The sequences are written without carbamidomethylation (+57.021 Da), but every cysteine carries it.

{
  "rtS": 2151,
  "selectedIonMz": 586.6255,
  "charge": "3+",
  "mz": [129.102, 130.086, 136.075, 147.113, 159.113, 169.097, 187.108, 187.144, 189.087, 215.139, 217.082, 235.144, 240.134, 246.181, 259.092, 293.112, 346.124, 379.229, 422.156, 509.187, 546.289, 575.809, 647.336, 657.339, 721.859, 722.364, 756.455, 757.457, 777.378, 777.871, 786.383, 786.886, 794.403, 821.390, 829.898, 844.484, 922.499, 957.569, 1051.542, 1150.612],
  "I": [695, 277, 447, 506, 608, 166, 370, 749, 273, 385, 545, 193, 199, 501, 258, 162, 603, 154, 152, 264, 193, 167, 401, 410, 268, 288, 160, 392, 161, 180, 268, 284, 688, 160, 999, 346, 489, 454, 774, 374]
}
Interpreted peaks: y1 147.113 | y2 246.181 | y5 546.289 | y6 647.336 | y7 794.403 | y8 922.499 | y9 1051.542 | y10 1150.612 | y10²⁺ 575.809 | y11²⁺ 657.339 | y12²⁺ 721.859 | y13²⁺ 786.383 | y14²⁺ 829.898 | b2 187.108 | y1-H2O 129.102 | y1-NH3 130.086 | y7-NH3 777.378 | y13-NH3²⁺ 777.871 | y14-NH3²⁺ 821.390 | b2-H2O 169.097 | a2 159.113 | int SE-CO 189.087 | int SE 217.082 | int EE 259.092 | int EY 293.112 | int SEE 346.124 | int EEY 422.156 | int SEEY 509.187 | Y immonium 136.075 | y12²⁺ isotope 722.364 | y13²⁺ isotope 786.886
Rank 1: VSEEYVEKFTNGEVK [confident]
Monoisotopic mass: 1756.8519 Da; Error: +1.5 ppm; Matched intensity: 80%; Backbone bonds with an ion: 12 of 14; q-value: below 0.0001

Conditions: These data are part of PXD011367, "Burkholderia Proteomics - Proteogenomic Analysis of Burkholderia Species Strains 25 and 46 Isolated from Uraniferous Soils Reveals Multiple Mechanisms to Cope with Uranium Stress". The sample originates from Burkholderia sp. H5.7(2011). The sample: strain: SRS-46; genome: SAMN08567954; material: cells; treatment: uranyl nitrate; dose: 1000 µM uranium; time: 1 day; medium: 4 M medium with 0.04% yeast extract. Digested with trypsin. The instrument was Q Exactive.